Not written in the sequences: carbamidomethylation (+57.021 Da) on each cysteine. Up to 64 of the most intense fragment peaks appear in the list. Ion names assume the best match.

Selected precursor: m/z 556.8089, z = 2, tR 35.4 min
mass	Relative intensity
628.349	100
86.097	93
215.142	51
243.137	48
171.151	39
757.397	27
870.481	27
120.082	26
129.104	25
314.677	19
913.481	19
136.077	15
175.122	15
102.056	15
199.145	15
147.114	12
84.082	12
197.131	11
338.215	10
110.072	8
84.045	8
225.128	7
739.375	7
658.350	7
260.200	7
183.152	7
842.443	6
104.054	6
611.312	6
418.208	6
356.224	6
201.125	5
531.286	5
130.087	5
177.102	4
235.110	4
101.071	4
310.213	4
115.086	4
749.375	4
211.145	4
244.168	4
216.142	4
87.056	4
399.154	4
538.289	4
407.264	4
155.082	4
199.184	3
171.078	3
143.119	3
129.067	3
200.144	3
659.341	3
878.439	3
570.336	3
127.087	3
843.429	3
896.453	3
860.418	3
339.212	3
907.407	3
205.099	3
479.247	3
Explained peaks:
175.122 y1
418.208 y3
531.286 y4
628.349 y5
314.677 y5^2
757.397 y6
870.481 y7
243.137 b2
356.224 b3
611.312 y5-17
739.375 y6-18
225.128 b2-18
338.215 b3-18
102.056 a1
215.142 a2
183.152 int(PL-28)
211.145 int(PL)
84.045 Imm-E-18
86.097 Imm-L/I
87.056 Imm-N
Ranked matches:
1. ELLEPLNER (0.99)
Formula: C48H81N13O17
Theoretical neutral mass: 1111.5873 Da
Precursor mass error: +14.3 ppm
Explained intensity: 60%
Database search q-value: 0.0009
Source protein: Spectrin beta chain, non-erythrocytic 1 (SPTBN1, Q01082)
Species: Homo sapiens
Neutral mass: 1111.603 Da
Stretches of unproven order: E1-L2, N7-E8

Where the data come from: The material is from Homo sapiens. The proteins had been digested by trypsin. Spectra were acquired by HCD fragmentation; the instrument was Q Exactive.